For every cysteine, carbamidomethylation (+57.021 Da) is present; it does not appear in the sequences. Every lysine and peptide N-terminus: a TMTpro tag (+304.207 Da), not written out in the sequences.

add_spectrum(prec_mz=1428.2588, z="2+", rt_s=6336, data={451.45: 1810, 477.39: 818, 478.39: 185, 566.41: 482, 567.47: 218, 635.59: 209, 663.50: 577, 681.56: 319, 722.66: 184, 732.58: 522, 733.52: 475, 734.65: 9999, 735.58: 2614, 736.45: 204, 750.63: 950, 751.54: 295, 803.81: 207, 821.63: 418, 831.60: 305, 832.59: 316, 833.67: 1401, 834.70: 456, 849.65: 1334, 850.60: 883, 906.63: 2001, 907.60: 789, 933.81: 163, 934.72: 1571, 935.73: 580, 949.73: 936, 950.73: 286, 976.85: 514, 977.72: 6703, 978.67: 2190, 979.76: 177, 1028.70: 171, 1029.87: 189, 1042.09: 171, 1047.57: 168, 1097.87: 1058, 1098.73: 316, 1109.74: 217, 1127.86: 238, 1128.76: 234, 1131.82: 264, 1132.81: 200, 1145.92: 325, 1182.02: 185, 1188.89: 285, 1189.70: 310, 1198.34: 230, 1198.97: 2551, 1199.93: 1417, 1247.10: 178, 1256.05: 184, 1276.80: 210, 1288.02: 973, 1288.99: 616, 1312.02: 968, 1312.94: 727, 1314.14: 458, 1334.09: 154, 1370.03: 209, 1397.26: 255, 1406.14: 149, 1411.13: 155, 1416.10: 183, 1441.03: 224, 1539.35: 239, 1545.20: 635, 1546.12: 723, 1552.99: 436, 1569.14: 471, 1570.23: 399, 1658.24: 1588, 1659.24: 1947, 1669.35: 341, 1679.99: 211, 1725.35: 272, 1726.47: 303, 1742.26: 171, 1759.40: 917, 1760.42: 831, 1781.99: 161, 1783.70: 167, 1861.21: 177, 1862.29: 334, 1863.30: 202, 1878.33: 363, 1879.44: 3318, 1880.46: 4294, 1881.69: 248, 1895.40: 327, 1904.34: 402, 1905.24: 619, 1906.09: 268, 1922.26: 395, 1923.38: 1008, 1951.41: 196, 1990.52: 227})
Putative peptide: GDWSVGAPGGVQEITYTVPADK
Reliability: confident
Could also be: none close
PTMs: only the fixed ones; Chemical formula: C116[13C]14H201N27[15N]4O40; Calculated mass: 2854.4998 Da; Mass error: +1.1 ppm; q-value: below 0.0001; Protein: Far upstream element-binding protein 3 (FUBP3, Q96I24); Location: 344-365; Organism: Homo sapiens; Precursor neutral mass: 2854.503 Da
Annotation: y1 451.45; b2 477.39; b2 isotope 478.39; y2 566.41; y2 isotope 567.47; a3 635.59; b3 663.50; b4-H2O 732.58; y4 734.65; y4 isotope 735.58; b4 750.63; b4 isotope 751.54; a5 821.63; b5-H2O 831.60; y5 833.67; b5 849.65; b5 isotope 850.60; b6 906.63; b6 isotope 907.60; y6 934.72; y6 isotope 935.73; a7 949.73; b7 977.72; b7 isotope 978.67; y7 1097.87; y7 isotope 1098.73; b9 1131.82; b9 isotope 1132.81; b10 1188.89; y8 1198.97; y8 isotope 1199.93; b11 1288.02; b11 isotope 1288.99; y9 1312.02; y9 isotope 1312.94; y10 1441.03; y11 1569.14; y11 isotope 1570.23; b14 1658.24; b14 isotope 1659.24; y15-NH3 1862.29; y15-NH3 isotope 1863.30; y15 1879.44; y15 isotope 1880.46; b16-H2O 1904.34; b16-NH3 1905.24; b16-NH3 isotope 1906.09; b16 1922.26

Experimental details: Sample: Homo sapiens. Sample details: strain: Ramos; material: cells. The peptides come from proteins digested with trypsin. Fragmented by CID. Fragments were measured at unit resolution, so match them within 0.5 m/z.